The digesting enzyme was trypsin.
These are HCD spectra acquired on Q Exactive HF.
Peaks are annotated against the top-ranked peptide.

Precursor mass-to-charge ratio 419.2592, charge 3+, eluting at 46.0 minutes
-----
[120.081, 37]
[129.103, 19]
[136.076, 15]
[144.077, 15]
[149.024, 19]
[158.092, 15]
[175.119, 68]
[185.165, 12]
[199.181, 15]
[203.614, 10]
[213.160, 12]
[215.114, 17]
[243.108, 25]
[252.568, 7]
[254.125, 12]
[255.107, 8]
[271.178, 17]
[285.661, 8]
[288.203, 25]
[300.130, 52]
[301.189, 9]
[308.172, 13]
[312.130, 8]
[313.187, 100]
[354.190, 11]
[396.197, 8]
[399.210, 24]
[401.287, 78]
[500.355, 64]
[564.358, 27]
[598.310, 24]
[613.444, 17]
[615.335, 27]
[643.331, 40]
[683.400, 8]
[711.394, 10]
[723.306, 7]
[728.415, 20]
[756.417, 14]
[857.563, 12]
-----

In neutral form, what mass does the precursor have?
1254.756 Da [(m/z − 1.00728) × 3].

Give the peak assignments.
120.08 = F immonium, 158.09 = y1-NH3, 175.12 = y1, 185.17 = int. LV-CO, 213.16 = int. LV, 215.11 = a2, 243.11 = b2, 271.18 = y2-NH3, 288.20 = y2, 399.21 = b3, 401.29 = y3, 500.36 = y4, 564.36 = y9++, 613.44 = y5, 615.34 = a5, 643.33 = b5, 756.42 = b6, 857.56 = y7

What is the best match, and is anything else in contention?
  (cam)-ANRPFLVLIR (good, 90%)

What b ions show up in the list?
b2, b3, b5 and b6.